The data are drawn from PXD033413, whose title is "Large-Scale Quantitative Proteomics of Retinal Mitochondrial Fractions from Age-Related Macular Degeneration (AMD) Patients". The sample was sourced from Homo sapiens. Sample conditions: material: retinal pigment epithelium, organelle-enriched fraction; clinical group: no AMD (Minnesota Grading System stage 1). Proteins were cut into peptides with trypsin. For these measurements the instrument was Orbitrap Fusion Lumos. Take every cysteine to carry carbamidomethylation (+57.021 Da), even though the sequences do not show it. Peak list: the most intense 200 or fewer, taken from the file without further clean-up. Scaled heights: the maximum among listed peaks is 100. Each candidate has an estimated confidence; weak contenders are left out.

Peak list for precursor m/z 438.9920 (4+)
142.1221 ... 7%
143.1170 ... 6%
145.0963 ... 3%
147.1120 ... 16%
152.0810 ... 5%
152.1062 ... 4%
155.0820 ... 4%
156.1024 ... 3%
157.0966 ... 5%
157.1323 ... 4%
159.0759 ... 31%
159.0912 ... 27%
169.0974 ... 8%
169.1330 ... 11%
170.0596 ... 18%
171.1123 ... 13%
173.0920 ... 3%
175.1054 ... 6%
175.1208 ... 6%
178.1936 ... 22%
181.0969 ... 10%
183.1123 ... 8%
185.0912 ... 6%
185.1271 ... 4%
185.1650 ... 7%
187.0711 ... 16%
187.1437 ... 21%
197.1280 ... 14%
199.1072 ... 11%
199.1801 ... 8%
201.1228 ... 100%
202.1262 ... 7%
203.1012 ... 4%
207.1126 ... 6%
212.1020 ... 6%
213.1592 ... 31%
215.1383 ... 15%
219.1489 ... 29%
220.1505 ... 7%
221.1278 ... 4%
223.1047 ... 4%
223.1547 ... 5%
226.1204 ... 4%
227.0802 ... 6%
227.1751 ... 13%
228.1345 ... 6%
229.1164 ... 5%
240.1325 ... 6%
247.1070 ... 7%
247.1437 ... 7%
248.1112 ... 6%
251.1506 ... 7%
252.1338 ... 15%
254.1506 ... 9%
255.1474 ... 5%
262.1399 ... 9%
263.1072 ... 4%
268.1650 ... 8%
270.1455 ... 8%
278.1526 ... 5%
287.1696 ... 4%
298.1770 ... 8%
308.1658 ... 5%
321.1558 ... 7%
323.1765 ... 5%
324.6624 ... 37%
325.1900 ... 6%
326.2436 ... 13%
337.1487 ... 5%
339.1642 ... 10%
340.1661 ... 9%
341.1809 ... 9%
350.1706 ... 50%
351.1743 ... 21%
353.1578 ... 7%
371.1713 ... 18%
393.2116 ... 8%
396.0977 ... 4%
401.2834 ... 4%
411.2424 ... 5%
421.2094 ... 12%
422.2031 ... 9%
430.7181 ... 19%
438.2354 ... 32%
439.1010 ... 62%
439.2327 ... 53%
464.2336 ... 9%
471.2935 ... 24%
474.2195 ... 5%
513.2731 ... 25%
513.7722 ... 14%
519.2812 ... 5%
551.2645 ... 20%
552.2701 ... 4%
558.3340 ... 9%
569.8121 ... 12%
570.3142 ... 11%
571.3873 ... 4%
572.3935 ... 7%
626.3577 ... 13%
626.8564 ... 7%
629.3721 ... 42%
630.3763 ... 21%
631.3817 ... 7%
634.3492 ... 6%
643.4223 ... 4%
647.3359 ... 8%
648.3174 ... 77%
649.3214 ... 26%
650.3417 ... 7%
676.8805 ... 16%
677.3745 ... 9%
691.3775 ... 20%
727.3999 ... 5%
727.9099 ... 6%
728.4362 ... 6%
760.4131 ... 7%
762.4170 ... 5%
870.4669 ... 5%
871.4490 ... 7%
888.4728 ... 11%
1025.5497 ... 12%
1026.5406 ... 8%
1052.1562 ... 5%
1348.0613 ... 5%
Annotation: {"147.1120": "y(1)", "262.1399": "y(2)", "519.2812": "y(4)", "647.3359": "y(5)", "760.4131": "y(6)", "888.4728": "y(7)", "1025.5497": "y(8)", "513.2731": "y(8)²⁺", "569.8121": "y(9)²⁺", "626.3577": "y(10)²⁺", "676.8805": "y(11)²⁺", "727.3999": "y(12)²⁺", "187.0711": "b(2)", "870.4669": "y(7)-H2O", "871.4490": "y(7)-NH3", "159.0759": "a(2)", "513.7722": "y(8)²⁺ 13C", "570.3142": "y(9)²⁺ 13C", "626.8564": "y(10)²⁺ 13C"}
Shortlist: {"GELTTLIHQLQEKDK": 0.99}
Molecular formula: C76H129N21O26; Theoretical neutral mass: 1751.9418 Da; Mass error: -1.6 ppm; Share of listed intensity explained: 15%; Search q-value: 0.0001; Species: Homo sapiens; Residues whose order the peaks leave open: G1-E2, E12-K13